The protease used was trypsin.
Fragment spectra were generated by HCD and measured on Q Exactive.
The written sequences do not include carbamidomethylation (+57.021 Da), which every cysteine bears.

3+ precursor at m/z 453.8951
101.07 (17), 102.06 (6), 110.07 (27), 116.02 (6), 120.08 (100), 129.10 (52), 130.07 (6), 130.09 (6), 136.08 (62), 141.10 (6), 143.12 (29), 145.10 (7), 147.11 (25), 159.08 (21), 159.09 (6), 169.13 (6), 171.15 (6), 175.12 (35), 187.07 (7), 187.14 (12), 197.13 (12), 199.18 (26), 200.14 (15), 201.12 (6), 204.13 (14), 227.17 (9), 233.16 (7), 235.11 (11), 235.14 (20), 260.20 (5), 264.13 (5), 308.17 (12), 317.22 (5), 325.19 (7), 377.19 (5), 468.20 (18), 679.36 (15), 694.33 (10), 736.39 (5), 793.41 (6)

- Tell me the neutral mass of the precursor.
  1358.663 Da; that is (m/z − 1.00728) times 3.

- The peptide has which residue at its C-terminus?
  That is lysine (K).

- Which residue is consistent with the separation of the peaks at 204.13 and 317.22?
  The observed gap, 113.09, agrees with the residue mass of leucine or isoleucine (L/I), 113.08.

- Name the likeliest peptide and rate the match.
  1) HGICVVDDFLGK [confident, 99%]

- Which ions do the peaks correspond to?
  * 147.11 = y1 +K
* 204.13 = y2 +G
* 317.22 = y3 +L
* 694.33 = y6 +DDF
* 793.41 = y7 +V
* 308.17 = b3 +HGI
* 468.20 = b4 +C
* 129.10 = y1-18
* 130.09 = y1-17
* 110.07 = imm H
* 120.08 = imm F